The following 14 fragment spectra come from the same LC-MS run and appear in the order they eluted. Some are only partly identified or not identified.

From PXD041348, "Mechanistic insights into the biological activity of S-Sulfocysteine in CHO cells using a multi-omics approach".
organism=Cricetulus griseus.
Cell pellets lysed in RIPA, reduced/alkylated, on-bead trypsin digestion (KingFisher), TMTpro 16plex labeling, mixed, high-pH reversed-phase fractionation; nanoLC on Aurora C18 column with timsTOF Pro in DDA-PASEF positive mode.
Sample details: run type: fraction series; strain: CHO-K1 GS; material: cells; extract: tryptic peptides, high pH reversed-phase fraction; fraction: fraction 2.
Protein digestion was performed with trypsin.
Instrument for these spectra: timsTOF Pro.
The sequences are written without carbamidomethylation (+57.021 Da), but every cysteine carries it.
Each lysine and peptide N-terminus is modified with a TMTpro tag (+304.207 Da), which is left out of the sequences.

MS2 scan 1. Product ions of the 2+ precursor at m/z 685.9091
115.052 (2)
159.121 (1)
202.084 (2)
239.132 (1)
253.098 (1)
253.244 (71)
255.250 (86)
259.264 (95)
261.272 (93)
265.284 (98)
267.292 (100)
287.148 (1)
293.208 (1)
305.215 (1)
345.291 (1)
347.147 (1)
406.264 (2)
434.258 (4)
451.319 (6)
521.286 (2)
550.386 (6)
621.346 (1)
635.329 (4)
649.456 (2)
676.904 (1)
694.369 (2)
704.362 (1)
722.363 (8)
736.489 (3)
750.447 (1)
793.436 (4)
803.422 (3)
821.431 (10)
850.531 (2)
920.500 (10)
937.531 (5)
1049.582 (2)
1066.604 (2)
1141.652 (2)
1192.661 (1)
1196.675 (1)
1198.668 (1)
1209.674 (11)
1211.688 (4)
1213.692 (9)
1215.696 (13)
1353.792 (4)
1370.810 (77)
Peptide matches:
1. ESNSVVK, probability 90%
Order taken from the database: none
Peak assignments: [(305.215, "tag ion"), (406.264, "a1"), (434.258, "b1"), (451.319, "y1"), (521.286, "b2"), (550.386, "y2"), (635.329, "b3"), (649.456, "y3"), (676.904, "precursor-H2O²⁺"), (694.369, "a4"), (722.363, "b4"), (736.489, "y4"), (793.436, "a5"), (803.422, "b5-H2O"), (821.431, "b5"), (850.531, "y5"), (920.500, "b6"), (1370.810, "precursor")]

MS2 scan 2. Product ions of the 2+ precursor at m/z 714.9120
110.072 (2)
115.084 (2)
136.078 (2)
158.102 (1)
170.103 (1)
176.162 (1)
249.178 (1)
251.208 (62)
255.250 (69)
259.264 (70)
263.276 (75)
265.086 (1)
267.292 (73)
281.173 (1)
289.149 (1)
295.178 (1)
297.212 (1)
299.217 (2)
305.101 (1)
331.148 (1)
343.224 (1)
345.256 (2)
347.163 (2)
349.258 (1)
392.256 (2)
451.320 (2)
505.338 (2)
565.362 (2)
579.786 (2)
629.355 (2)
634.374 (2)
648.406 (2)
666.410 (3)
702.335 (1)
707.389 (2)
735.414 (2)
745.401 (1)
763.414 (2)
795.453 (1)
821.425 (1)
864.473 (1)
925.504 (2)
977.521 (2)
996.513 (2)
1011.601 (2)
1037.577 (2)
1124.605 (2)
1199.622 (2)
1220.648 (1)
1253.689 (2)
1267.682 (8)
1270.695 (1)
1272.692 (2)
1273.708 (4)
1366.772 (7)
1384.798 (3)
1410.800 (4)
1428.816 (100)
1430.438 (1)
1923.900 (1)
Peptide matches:
1. SLEETNK, probability 45%
2. SIEETNK, probability 45%
The I/L forms fit the peaks equally well.
Peak assignments, assuming the first: [(451.320, "y1"), (565.362, "y2"), (634.374, "b3"), (648.406, "y3-H2O"), (666.410, "y3"), (745.401, "b4-H2O"), (763.414, "b4"), (795.453, "y4"), (864.473, "b5"), (1037.577, "y6"), (1428.816, "precursor")]

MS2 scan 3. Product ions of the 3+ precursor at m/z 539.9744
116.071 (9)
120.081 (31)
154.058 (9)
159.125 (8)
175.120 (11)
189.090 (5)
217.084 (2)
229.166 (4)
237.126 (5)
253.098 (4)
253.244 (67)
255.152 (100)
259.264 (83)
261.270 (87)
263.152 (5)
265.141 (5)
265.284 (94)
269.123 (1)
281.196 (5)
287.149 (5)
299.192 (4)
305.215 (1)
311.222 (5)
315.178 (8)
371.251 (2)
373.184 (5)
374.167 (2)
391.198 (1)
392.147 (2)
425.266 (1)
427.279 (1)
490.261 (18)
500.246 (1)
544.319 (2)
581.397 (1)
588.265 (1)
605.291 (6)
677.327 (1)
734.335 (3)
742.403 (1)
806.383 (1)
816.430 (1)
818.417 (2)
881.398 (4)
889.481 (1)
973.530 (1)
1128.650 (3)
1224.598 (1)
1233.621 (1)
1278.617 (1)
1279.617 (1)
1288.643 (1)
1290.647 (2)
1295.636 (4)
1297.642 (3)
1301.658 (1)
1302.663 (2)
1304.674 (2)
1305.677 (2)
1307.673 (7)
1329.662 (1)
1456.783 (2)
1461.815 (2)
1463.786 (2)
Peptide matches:
1. KFEDVSER, probability 90%
Organism: Cricetulus griseus
Order taken from the database: S6-E7
Peak assignments: [(120.081, "immonium F"), (175.120, "y1"), (237.126, "y4-NH3²⁺"), (305.215, "tag ion"), (373.184, "y3-H2O"), (374.167, "y3-NH3"), (391.198, "y3"), (490.261, "y4"), (588.265, "y5-NH3"), (605.291, "y5"), (734.335, "y6"), (881.398, "y7"), (1128.650, "b4")]

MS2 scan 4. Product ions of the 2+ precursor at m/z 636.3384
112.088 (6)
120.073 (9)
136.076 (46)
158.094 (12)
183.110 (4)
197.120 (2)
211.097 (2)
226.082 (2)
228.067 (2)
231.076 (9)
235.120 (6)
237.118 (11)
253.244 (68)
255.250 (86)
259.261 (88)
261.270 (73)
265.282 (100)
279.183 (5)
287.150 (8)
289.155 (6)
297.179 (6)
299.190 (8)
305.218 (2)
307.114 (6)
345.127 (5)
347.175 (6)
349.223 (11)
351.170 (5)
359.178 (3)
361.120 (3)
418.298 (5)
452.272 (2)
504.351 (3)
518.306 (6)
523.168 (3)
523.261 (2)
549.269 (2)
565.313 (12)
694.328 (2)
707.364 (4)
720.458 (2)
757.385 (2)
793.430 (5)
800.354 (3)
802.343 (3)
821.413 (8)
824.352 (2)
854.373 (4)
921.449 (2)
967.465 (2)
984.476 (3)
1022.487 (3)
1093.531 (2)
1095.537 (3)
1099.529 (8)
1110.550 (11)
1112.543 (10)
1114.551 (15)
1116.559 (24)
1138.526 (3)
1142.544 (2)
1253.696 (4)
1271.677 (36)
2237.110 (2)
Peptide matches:
1. LCENYIR, probability 90%
Order taken from the database: C2-E3, I6-R7
Peak assignments: [(112.088, "immonium R-NH3"), (136.076, "immonium Y"), (158.094, "y1-NH3"), (418.298, "b1"), (565.313, "y4"), (707.364, "b3"), (821.413, "b4"), (854.373, "y6"), (967.465, "b5-NH3"), (984.476, "b5"), (1271.677, "precursor")]

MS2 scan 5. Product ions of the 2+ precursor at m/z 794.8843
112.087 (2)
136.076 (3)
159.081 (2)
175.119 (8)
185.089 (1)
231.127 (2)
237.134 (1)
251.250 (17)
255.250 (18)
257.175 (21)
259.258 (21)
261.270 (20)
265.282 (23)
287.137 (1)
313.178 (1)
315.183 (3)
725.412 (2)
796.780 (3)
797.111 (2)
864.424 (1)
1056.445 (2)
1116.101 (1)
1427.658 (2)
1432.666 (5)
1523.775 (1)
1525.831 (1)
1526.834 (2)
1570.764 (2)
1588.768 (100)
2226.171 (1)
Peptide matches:
1. LDSMSTTCVDR, probability 60%
2. none of these, probability 40%
Peak assignments: [(112.087, "immonium R-NH3"), (175.119, "y1"), (1056.445, "y9"), (1588.768, "precursor")]

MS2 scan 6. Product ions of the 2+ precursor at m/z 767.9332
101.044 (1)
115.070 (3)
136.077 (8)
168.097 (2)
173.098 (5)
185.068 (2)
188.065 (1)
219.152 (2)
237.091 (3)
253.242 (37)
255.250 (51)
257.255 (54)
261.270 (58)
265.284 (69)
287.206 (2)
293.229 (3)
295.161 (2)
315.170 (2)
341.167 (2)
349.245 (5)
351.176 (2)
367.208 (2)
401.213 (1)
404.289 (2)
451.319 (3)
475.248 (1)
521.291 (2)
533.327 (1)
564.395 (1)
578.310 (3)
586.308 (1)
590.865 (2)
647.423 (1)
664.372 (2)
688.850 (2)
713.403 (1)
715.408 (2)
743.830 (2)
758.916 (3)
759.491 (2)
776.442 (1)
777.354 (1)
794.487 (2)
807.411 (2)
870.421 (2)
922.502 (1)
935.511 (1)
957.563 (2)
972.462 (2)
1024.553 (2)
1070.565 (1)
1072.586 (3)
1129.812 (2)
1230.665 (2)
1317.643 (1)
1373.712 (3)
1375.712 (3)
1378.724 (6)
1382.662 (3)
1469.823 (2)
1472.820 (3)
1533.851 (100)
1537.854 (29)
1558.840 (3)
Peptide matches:
1. SADYETLK, probability 90%
Order taken from the database: S1-A2
Peak assignments: [(136.077, "immonium Y"), (451.319, "y1"), (564.395, "y2"), (578.310, "b3"), (758.916, "precursor-H2O²⁺"), (794.487, "y4"), (870.421, "b5"), (957.563, "y5"), (1072.586, "y6")]

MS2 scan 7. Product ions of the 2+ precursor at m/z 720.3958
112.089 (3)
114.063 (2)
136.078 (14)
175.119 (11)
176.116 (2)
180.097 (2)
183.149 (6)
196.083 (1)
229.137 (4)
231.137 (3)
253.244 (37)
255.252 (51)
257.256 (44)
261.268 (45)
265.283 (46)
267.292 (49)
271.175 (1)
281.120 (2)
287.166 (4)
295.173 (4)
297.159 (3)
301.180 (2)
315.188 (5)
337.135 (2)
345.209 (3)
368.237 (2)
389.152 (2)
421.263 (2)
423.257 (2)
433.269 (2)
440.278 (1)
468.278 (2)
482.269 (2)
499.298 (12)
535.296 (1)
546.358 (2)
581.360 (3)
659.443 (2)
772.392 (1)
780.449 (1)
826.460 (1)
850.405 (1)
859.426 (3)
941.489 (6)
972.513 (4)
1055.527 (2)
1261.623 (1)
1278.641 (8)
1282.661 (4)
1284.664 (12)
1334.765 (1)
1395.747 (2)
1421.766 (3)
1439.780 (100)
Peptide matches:
1. YLSGTDNPIR, probability 90%
Order taken from the database: G4-T5, P8-I9
Peak assignments: [(136.078, "immonium Y"), (175.119, "y1"), (271.175, "y2-NH3"), (440.278, "a1"), (468.278, "b1"), (482.269, "y4-NH3"), (499.298, "y4"), (581.360, "b2"), (772.392, "y7"), (826.460, "b5"), (859.426, "y8"), (941.489, "b6"), (972.513, "y9"), (1055.527, "b7"), (1439.780, "precursor")]

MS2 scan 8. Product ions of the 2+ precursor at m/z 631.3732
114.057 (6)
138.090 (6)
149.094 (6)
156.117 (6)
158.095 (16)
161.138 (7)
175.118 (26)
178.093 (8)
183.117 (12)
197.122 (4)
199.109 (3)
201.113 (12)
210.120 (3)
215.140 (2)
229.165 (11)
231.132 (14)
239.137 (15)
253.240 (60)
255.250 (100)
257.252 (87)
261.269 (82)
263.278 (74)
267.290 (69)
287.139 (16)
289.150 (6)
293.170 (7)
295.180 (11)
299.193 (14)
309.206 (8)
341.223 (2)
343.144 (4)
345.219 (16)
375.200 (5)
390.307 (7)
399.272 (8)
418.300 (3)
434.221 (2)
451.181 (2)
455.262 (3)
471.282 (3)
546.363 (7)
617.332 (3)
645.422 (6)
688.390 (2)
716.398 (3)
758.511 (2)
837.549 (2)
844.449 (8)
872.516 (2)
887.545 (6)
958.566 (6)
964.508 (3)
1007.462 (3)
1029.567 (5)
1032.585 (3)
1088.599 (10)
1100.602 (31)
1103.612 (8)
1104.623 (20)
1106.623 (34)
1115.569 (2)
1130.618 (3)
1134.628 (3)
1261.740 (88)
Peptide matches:
1. IQVLEAER, probability 90%
Order taken from the database: A6-E7
Peak assignments: [(158.095, "y1-NH3"), (175.118, "y1"), (287.139, "y2-NH3"), (375.200, "y3"), (390.307, "a1"), (418.300, "b1"), (546.363, "b2"), (617.332, "y5"), (645.422, "b3"), (716.398, "y6"), (758.511, "b4"), (844.449, "y7"), (887.545, "b5"), (1261.740, "precursor")]

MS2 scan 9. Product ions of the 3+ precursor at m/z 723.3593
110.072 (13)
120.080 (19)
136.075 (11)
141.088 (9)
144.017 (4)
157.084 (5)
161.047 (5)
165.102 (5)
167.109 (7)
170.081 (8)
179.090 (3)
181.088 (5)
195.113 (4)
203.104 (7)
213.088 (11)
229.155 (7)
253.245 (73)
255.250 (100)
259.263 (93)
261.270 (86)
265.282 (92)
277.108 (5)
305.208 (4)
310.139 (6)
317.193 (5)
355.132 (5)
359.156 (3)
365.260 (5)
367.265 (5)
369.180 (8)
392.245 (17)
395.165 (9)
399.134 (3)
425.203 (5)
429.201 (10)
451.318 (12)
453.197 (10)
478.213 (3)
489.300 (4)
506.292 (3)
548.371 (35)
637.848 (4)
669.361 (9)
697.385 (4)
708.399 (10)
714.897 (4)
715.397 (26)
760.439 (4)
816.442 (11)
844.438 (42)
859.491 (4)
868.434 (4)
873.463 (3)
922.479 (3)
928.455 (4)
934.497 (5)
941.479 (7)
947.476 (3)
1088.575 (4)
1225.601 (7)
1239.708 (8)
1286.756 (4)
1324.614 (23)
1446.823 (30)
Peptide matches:
1. SPPEEPPDFCCPK, probability 99%
Order taken from the database: P3-E4, P7-F9
Peak assignments: [(120.080, "immonium F"), (310.139, "internal PPD"), (392.245, "b1"), (451.318, "y1"), (453.197, "internal PPEE"), (489.300, "b2"), (548.371, "y2"), (697.385, "b4-H2O"), (708.399, "y3"), (715.397, "b4"), (816.442, "a5"), (844.438, "b5"), (868.434, "y4"), (941.479, "b6"), (1324.614, "y8")]

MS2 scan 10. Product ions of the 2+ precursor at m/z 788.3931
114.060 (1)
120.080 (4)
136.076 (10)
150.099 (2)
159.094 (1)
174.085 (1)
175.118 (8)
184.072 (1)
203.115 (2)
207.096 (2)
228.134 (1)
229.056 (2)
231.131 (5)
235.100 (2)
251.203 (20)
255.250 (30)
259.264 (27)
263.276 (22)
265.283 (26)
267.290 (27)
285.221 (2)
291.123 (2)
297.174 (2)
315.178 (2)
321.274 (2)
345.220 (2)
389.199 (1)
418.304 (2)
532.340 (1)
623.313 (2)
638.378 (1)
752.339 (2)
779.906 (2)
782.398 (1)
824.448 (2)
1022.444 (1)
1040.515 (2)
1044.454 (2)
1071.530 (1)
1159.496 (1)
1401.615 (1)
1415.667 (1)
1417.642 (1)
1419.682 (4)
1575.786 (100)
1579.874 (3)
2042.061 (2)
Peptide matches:
1. INYEESMMVR, probability 90%
Organism: Cricetulus griseus
Order taken from the database: Y3-E4, E5-S6, M7-V9
Peak assignments: [(136.076, "immonium Y"), (175.118, "y1"), (418.304, "b1"), (532.340, "b2"), (752.339, "y6"), (824.448, "b4"), (1040.515, "b6"), (1044.454, "y8"), (1575.786, "precursor")]

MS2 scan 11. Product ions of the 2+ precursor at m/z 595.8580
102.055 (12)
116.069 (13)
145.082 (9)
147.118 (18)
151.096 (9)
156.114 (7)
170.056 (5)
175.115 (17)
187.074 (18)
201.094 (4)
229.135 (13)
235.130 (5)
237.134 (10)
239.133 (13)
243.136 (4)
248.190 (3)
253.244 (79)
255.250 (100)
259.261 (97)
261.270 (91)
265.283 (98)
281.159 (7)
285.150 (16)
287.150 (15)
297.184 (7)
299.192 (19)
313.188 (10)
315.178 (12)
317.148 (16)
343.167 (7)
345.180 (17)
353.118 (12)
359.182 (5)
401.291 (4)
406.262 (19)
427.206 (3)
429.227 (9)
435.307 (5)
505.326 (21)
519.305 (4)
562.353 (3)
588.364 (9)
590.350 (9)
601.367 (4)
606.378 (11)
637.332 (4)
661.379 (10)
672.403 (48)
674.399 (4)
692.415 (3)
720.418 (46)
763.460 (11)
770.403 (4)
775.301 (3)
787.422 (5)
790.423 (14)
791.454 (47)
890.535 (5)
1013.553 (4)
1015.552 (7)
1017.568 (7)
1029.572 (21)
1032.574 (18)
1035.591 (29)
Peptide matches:
1. VDAAELLR, probability 90%
Order taken from the database: L6-R8
Peak assignments: [(102.055, "immonium E"), (401.291, "y3"), (519.305, "b2"), (562.353, "a3"), (590.350, "b3"), (601.367, "y5"), (661.379, "b4"), (672.403, "y6"), (770.403, "y7-NH3"), (787.422, "y7"), (790.423, "b5")]

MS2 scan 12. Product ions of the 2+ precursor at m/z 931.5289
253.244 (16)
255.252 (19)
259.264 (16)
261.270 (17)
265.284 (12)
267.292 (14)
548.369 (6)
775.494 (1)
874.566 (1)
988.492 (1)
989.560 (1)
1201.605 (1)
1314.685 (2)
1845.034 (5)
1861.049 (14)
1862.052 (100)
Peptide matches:
1. GEGPEVDVNLPK, probability 60%
2. AEGPDVDVNLPK, probability 30%
The evidence is split between these peptides.
Peak assignments, assuming the first: [(548.369, "y2"), (775.494, "y4"), (874.566, "y5"), (988.492, "b7"), (1201.605, "b9"), (1314.685, "b10"), (1862.052, "precursor")]

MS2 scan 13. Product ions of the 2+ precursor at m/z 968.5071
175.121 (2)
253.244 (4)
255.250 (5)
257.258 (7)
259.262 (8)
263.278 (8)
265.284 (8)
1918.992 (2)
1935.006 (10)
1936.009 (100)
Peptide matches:
1. QLVDEFQTPGGVGER, probability 60%
2. none of these, probability 40%
Peak assignments: [(175.121, "y1"), (1936.009, "precursor")]

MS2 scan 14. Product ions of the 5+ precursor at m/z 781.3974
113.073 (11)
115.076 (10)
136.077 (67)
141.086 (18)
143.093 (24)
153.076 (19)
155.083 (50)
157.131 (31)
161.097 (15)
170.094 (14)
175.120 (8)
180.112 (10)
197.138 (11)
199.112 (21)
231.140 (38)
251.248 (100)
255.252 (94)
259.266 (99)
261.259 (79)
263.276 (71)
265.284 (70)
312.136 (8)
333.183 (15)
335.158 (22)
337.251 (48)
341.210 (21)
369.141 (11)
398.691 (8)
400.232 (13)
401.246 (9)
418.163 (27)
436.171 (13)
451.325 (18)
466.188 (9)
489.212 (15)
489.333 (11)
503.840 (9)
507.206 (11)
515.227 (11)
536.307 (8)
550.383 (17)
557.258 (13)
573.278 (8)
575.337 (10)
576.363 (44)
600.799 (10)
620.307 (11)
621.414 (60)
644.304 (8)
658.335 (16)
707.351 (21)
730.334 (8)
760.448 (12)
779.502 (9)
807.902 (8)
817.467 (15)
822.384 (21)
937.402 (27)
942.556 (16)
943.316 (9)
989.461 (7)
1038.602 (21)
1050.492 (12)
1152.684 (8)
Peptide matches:
1. LASPSGSTSSGLEVVAPEGTSAPVGGPGVLDDSATICR, probability 90%
Order taken from the database: L1-A2, P4-S5, S7-V29, A34-C37
Peak assignments: [(175.120, "y1"), (489.333, "b2"), (576.363, "b3"), (620.307, "y5"), (707.351, "y6"), (760.448, "b5"), (817.467, "b6"), (822.384, "y7"), (937.402, "y8"), (1050.492, "y9")]